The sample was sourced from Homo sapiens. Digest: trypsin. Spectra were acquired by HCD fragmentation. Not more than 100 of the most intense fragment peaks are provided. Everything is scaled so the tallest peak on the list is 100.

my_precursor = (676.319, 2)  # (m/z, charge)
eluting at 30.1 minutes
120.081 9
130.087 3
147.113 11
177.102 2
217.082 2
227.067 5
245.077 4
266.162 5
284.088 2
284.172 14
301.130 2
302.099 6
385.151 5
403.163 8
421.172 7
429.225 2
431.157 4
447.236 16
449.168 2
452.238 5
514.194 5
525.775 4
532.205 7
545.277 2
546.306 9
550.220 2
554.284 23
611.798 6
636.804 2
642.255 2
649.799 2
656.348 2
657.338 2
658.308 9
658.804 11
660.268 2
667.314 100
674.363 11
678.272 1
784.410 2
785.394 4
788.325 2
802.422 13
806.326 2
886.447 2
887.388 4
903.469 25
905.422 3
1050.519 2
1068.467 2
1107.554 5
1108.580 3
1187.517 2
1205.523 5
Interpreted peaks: 120.081 imm F | 130.087 y1-NH3 | 147.113 y1 | 217.082 a2 | 227.067 b2-H2O | 245.077 b2 | 266.162 y2-H2O | 284.088 b3-H2O | 284.172 y2 | 301.130 int YH | 302.099 b3 | 421.172 a4 | 429.225 y3-H2O | 431.157 b4-H2O | 447.236 y3 | 449.168 b4 | 452.238 y7^2 | 525.775 y8^2 | 532.205 b5-H2O | 545.277 y9-H2O^2 | 546.306 y4 | 550.220 b5 | 554.284 y9^2 | 611.798 y10^2 | 657.338 y5-NH3 | 660.268 b6-H2O | 667.314 parent-H2O^2 | 674.363 y5 | 678.272 b6 | 785.394 y6-NH3 | 788.325 b7-H2O | 802.422 y6 | 806.326 b7 | 886.447 y7-NH3 | 887.388 b8-H2O | 903.469 y7 | 1068.467 b9 | 1107.554 y9 | 1187.517 b10-H2O | 1205.523 b10
Interpretation: EN[+0.9840]GFTQQVYHK
Confidence: 99%
Modifications: deamidation on N2; Molecular formula: C60H86N16O20; Calculated monoisotopic mass: 1350.6204 Da; Share of listed intensity explained: 85%; Protein: La-related protein 1B (LARP1B, Q659C4); Position in protein: 704-714; Organism: Homo sapiens; Order not shown by the fragments: none